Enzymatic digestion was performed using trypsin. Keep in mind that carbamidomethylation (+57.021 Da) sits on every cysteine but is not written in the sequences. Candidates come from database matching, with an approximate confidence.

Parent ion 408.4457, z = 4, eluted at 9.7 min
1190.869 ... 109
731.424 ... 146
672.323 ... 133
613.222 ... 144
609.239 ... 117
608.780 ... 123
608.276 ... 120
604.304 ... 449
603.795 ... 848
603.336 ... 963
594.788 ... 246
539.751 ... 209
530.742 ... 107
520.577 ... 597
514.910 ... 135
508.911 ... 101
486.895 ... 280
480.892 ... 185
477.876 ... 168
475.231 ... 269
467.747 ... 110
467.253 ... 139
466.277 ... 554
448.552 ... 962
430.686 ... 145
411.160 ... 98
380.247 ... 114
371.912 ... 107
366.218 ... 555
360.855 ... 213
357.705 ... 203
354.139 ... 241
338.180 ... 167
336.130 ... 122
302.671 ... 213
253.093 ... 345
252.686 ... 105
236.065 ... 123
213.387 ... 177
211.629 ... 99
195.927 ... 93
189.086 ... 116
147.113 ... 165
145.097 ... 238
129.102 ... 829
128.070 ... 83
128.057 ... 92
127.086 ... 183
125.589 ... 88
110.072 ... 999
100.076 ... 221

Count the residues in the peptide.
14 residues long.

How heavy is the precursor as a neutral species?
1629.754 Da = 4 × (m/z − 1.00728).

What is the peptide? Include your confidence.
ATDHGSESDKHYRK, 0.99

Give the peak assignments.
y1	147.113
y3	466.277
y4	603.336
y5	731.424
y5^2	366.218
y7^2	467.253
y10^2	603.795
y11^2	672.323
y11^3	448.552
y12^3	486.895
y13^3	520.577
y1-H2O	129.102
y5-NH3^2	357.705
y10-H2O^2	594.788
a2	145.097
internal DH	253.093
internal TDH-H2O	336.130
internal TDH	354.139
internal TDHG	411.160
immonium H	110.072

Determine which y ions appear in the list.
y1, y3, y4, y5, y7, y10, y11, y12 and y13.

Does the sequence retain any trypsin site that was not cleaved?
Yes; the enzyme missed 2, after K10 and R13.